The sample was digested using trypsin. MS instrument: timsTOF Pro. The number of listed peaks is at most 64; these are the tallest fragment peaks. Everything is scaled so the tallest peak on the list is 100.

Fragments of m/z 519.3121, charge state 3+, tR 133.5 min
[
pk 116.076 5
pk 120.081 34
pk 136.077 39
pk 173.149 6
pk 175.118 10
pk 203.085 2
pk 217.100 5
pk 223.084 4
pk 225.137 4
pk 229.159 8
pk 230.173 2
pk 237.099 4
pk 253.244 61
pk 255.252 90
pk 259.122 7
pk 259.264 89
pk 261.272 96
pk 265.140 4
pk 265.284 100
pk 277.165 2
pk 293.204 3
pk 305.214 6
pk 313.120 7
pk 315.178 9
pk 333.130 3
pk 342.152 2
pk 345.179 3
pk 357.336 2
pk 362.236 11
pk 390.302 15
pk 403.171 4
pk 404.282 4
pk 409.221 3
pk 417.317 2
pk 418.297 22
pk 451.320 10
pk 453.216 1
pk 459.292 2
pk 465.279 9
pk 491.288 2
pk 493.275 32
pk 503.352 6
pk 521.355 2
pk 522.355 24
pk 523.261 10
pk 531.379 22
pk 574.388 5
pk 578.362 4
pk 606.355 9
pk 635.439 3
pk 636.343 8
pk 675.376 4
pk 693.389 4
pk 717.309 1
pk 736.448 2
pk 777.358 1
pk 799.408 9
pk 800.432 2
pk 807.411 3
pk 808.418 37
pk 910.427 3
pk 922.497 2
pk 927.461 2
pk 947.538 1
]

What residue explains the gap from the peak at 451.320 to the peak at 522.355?
gap=71.035; residue=alanine (A); residue mass=71.037

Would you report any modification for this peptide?
Yes, the peptide carries a TMTpro tag on the N-terminus and a TMTpro tag on K9.

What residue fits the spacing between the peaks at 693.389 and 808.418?
Taking the difference yields 115.029, in agreement with aspartate (D), residue mass 115.027.

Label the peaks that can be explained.
m/z 451.320: y1
m/z 522.355: y2
m/z 635.439: y3
m/z 362.236: b1
m/z 493.275: b2
m/z 606.355: b3
m/z 693.389: b4
m/z 808.418: b5
m/z 675.376: b4-H2O
m/z 465.279: a2
m/z 578.362: a3
m/z 305.214: intact tag

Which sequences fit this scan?
[TMTpro]-GMISDLLAK[TMTpro] - 90%

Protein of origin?
Plasminogen activator inhibitor 1 (Serpine1, A0A3L7HLU5), residues 169 to 177 (not unique: other genes encoding it, 2).

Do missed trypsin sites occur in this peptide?
Zero.